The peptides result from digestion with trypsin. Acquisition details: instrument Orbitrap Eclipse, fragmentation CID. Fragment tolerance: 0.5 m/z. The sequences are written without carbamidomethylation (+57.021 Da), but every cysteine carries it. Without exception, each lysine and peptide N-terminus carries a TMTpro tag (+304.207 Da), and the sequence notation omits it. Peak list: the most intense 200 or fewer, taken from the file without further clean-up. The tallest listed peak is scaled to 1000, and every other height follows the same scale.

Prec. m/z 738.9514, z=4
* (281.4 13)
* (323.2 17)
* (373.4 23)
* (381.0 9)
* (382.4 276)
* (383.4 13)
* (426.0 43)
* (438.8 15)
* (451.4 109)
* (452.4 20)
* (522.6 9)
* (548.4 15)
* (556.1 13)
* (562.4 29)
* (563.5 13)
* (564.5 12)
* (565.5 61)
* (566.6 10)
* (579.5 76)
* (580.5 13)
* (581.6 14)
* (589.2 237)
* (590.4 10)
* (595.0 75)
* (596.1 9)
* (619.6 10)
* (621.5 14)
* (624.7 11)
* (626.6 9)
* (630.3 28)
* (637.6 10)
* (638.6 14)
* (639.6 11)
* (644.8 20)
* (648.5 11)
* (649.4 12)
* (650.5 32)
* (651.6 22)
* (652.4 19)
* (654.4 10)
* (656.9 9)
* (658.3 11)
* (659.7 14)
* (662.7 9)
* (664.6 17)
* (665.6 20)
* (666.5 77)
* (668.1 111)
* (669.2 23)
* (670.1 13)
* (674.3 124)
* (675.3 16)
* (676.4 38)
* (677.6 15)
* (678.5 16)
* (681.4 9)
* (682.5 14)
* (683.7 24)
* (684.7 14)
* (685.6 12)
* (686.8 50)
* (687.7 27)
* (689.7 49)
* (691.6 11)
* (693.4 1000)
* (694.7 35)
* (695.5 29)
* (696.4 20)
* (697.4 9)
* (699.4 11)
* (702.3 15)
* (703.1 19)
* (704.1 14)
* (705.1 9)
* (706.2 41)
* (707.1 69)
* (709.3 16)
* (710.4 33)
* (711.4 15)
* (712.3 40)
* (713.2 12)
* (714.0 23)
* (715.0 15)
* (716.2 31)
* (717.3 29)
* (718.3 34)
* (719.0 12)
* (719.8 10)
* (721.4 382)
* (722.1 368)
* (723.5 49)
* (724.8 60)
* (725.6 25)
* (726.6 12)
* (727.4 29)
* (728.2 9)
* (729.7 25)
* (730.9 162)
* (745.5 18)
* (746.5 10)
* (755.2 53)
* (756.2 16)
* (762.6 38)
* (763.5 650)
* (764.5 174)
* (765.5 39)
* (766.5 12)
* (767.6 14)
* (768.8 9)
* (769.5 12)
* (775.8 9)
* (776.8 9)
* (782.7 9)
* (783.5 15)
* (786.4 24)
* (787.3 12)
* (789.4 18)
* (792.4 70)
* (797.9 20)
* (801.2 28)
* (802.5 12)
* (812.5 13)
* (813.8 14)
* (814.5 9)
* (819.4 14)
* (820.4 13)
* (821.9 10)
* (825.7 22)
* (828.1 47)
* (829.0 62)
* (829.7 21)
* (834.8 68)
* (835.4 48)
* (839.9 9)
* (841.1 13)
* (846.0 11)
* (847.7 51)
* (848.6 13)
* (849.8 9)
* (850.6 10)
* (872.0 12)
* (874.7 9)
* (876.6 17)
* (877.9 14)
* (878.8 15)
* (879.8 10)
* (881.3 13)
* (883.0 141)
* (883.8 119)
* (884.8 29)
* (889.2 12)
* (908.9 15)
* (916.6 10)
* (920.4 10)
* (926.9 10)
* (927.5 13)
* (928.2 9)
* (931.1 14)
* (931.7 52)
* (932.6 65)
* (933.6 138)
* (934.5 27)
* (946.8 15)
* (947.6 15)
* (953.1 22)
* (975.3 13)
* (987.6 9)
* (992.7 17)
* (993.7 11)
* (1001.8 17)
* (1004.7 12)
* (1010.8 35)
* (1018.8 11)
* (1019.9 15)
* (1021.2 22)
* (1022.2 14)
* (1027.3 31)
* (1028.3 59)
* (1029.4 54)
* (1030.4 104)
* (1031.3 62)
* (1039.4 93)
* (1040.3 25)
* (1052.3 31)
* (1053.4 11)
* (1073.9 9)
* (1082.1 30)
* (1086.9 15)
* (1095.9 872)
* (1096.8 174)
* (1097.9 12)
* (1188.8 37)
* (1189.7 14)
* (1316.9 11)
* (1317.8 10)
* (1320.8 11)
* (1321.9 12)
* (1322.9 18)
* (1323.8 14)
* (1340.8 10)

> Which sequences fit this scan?
- LKPPTLIHGQAPSAGLPSQK - 0.99

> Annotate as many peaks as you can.
382.4 = y4 2+ | 451.4 = y1 | 452.4 = y1 M+1 | 562.4 = y2-NH3 | 563.5 = y2-NH3 M+1 | 579.5 = y2 | 580.5 = y2 M+1 | 589.2 = b11 3+ | 666.5 = y3 | 674.3 = b14 3+ | 693.4 = b15 3+ | 730.9 = b16 3+ | 763.5 = y4 | 764.5 = y4 M+1 | 883.0 = b11 2+ | 931.7 = b12 2+ | 933.6 = y6 | 934.5 = y6 M+1 | 1010.8 = b14 2+ | 1030.4 = b15-H2O 2+ | 1039.4 = b15 2+ | 1052.3 = y18 2+ | 1095.9 = b16 2+ | 1188.8 = y9 | 1189.7 = y9 M+1

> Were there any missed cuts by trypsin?
Missed sites: 0.

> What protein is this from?
Ran-binding protein 3 (RANBP3, Q9H6Z4), residues 144 to 163.

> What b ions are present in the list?
b11, b12, b14, b15 and b16.